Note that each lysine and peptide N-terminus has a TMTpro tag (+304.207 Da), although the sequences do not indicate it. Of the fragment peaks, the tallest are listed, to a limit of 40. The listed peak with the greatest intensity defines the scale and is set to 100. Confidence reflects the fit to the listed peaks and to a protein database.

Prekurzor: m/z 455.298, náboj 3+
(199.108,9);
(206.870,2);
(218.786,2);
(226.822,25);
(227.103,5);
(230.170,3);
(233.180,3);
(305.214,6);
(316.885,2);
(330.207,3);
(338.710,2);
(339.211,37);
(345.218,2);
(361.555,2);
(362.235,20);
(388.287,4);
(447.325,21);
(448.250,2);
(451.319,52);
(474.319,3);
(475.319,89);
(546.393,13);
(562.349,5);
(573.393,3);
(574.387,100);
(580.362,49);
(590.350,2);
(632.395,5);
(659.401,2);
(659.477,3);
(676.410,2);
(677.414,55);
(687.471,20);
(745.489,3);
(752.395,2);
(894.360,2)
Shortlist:
  GIVLPEK 98%
Mods: only the fixed ones; Chemical formula: C51[13C]14H112N10[15N]4O16; Calculated mass: 1362.8732 Da; Share of listed intensity explained: 87%; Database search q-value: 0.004; Taxon: Bdellovibrio bacteriovorus; Order not shown by the fragments: none
Assigned peaks: 199.108 int. PE-CO, 227.103 int. PE, 305.214 whole tag, 330.207 y3-H2O++, 339.211 y3++, 362.235 b1, 447.325 a2, 451.319 y1, 475.319 b2, 546.393 a3, 562.349 y2-H2O, 574.387 b3, 580.362 y2, 659.401 y3-H2O, 659.477 a4, 677.414 y3, 687.471 b4

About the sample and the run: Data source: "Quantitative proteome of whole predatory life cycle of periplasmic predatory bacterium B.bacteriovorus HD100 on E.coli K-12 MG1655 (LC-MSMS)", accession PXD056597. Species of origin: Bdellovibrio bacteriovorus HD100. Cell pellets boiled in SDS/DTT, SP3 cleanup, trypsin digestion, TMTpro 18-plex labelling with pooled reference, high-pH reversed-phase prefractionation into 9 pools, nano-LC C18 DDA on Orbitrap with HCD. Sample details: strain: HD100 and K-12 MG1655; material: cell pellet; genotype: wild type; medium: Ca/HEPES buffer. Proteolysis: trypsin. Acquisition was done on Orbitrap Fusion Lumos.